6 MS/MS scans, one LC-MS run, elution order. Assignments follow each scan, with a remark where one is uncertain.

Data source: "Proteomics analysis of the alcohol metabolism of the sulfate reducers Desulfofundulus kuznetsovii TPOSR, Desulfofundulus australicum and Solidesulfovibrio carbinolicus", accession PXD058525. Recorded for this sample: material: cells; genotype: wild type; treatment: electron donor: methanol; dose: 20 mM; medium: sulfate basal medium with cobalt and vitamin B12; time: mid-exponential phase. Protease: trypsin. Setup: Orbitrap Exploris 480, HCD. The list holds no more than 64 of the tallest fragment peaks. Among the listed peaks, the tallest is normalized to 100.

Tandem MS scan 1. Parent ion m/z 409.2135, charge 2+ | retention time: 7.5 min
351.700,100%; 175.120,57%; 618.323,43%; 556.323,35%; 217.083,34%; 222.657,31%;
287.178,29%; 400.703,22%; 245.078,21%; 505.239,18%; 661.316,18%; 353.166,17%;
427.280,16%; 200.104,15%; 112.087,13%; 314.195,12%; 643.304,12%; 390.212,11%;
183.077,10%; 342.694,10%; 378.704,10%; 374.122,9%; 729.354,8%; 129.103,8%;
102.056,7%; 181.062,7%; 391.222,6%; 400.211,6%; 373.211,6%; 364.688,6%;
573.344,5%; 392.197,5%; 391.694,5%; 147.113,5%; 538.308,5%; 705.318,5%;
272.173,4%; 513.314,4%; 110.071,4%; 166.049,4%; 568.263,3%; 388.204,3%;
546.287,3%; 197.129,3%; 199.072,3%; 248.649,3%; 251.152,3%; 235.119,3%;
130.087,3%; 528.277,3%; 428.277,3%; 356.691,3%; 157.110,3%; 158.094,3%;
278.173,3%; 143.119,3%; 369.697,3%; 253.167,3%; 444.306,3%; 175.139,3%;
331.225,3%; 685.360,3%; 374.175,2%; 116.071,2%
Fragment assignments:
- y(1), 175.120
- y(3), 390.212
- y(4), 505.239
- y(5), 618.323
- b(2), 200.104
- b(6), 643.304
- y(1)-H2O, 157.110
- y(1)-NH3, 158.094
- y(6)-NH3, 729.354
- y(6)-H2O++, 364.688
- b(2)-NH3, 183.077
- precursor-H2O++, 400.211
- precursor-NH3++, 400.703
- immonium R-NH3, 112.087
Peptide call: AQIDQSR
Estimated probability: 0.60
Runners-up: another sequence or form, 0.40

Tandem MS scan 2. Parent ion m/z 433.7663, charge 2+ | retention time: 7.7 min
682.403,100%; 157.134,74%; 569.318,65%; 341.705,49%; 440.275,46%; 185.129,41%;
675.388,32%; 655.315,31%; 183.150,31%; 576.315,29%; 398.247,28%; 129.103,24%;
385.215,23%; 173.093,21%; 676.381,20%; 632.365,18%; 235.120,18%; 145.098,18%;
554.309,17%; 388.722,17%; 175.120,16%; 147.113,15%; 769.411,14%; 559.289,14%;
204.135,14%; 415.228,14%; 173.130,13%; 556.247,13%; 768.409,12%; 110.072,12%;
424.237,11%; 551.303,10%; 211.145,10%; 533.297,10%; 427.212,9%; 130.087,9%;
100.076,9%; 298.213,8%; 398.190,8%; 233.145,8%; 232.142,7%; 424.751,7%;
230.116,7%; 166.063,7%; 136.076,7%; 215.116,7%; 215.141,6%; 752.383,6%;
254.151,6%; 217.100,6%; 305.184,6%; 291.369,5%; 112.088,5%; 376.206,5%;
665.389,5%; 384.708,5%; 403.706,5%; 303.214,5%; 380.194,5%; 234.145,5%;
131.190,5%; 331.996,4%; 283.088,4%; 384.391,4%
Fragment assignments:
- y(1), 147.113
- y(2), 303.214
- y(3), 440.275
- y(4), 569.318
- y(5), 682.403
- y(5)++, 341.705
- y(6)++, 398.247
- b(2), 185.129
- b(3), 298.213
- y(1)-H2O, 129.103
- y(1)-NH3, 130.087
- y(4)-H2O, 551.303
- a(2), 157.134
- internal LEH, 380.194
- immonium H, 110.072
- immonium R-NH3, 112.088
Peptide call: ALLEHRK
Estimated probability: 0.95
Modifications: none
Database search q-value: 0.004

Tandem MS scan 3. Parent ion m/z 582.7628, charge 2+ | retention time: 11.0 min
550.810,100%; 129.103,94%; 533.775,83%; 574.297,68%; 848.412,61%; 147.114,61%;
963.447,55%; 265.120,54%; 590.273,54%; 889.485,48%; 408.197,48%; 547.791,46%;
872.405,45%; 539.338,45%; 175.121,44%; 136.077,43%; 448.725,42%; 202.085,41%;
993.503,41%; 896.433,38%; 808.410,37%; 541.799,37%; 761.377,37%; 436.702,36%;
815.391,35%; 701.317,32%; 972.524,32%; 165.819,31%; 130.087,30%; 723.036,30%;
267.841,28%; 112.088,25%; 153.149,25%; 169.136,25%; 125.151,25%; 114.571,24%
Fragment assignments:
- y(1), 175.121
- y(7), 761.377
- y(8), 848.412
- y(9), 963.447
- b(2), 202.085
- immonium R-NH3, 112.088
Peptide call: NSDSGEDLATR
Estimated probability: 0.85
Runners-up: YEGPQGGPGM(+15.99)R, 0.05
The evidence is split between these peptides.
Modifications: none
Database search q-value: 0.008

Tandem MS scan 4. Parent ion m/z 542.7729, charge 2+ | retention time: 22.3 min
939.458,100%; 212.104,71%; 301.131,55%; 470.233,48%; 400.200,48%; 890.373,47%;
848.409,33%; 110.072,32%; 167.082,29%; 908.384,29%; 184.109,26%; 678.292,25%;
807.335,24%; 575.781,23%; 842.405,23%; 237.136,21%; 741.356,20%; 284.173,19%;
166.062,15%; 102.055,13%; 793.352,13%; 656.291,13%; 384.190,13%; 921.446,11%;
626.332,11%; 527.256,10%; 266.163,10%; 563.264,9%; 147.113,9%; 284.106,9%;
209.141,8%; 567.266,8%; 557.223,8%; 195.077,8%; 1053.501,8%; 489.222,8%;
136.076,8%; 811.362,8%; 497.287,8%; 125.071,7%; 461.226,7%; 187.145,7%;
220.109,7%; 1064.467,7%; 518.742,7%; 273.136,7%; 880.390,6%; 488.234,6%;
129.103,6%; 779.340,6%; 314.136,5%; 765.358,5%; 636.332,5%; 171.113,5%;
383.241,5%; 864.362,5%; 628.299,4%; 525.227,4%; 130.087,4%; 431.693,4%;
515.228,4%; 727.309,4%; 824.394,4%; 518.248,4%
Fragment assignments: nothing assigned
Peptide call: unassigned
Several fragments fit a peptide of similar m/z: YHVYDETIPNPTDENVHK [z=4] - y(1) 147.113, y(2) 284.173, b(2) 301.131, y(3) 383.241, b(3) 400.200, b(4) 563.264, b(5) 678.292, y(6) 741.356, b(6) 807.335, y(7) 842.405, b(7) 908.384, y(8) 939.458, y(9) 1053.501

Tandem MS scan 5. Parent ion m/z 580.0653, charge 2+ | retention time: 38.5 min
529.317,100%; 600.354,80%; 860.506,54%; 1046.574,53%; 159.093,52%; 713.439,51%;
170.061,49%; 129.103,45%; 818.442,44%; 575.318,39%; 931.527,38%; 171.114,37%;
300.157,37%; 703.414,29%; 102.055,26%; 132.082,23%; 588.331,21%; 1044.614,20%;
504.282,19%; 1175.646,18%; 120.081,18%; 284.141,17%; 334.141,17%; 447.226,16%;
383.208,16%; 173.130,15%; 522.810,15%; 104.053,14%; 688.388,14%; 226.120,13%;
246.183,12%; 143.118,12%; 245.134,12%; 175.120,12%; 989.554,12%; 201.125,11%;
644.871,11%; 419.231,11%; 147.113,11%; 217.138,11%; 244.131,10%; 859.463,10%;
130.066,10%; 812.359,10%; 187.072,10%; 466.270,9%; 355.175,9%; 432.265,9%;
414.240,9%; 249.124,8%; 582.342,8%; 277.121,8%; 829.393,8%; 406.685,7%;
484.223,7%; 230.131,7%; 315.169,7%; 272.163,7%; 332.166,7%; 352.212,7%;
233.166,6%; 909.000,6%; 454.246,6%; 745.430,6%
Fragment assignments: nothing assigned
Peptide call: no confident match
Several fragments fit a peptide of similar m/z: LGEFIAPWVK [z=2] - y(1) 147.113, b(2) 171.114, y(2) 246.183, b(3) 300.157, b(4) 447.226, y(4) 529.317, y(5) 600.354, y(6) 713.439, y(7) 860.506

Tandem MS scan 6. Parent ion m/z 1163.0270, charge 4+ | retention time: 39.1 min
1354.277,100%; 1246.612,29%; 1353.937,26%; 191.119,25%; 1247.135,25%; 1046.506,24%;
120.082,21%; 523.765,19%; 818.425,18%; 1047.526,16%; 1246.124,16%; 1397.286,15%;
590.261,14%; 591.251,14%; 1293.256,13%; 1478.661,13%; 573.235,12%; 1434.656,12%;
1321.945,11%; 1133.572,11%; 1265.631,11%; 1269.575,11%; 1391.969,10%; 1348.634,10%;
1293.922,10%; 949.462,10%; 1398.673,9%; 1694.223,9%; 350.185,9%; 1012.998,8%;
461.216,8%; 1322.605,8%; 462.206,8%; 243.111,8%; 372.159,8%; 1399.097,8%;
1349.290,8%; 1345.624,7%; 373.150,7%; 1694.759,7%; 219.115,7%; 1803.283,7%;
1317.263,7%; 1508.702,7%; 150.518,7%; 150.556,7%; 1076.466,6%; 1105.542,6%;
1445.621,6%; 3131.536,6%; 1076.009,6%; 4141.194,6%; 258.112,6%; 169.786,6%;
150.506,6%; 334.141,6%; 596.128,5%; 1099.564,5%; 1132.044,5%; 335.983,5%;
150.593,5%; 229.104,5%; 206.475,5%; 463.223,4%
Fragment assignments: nothing assigned
Peptide call: no confident match